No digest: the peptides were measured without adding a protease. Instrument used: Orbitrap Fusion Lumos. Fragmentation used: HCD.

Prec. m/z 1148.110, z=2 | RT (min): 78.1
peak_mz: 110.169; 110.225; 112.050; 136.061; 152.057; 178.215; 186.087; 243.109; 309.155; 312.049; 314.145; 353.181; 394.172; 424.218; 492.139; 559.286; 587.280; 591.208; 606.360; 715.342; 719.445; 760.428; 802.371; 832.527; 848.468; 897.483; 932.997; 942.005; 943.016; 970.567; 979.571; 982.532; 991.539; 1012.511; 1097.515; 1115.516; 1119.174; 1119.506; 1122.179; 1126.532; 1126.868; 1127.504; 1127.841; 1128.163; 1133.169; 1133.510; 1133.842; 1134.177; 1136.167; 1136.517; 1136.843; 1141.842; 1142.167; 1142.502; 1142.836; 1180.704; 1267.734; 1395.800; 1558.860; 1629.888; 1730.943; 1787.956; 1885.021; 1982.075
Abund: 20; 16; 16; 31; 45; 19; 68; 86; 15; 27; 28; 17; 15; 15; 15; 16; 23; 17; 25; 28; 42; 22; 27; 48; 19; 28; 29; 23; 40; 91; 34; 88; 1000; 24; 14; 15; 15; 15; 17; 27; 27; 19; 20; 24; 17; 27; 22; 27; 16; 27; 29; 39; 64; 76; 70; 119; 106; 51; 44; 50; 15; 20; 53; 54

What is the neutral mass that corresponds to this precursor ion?
2294.205 Da, which is the difference m/z − 1.00728 multiplied by 2.

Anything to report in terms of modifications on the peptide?
Nope.

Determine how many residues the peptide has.
Peptide length = 24 residues.

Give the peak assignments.
760.43 (y8), 970.57 (y10), 1180.70 (y12), 1267.73 (y13), 1395.80 (y14), 1558.86 (y15), 1629.89 (y16), 1730.94 (y17), 1787.96 (y18), 1885.02 (y19), 943.02 (y19²⁺), 1982.08 (y20), 991.54 (y20²⁺), 186.09 (b2), 243.11 (b3), 314.15 (b4), 1115.52 (b12), 982.53 (y20-H2O²⁺), 394.17 (b5-NH3), 353.18 (internal PPGT), 424.22 (internal PPGTA), 587.28 (internal PPGTAY)

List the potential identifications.
NAGAPPGTAYQSPLPLSRGSLAAV
How sure: 0.99

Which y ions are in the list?
y8, y10, y12, y13, y14, y15, y16, y17, y18, y19 and y20.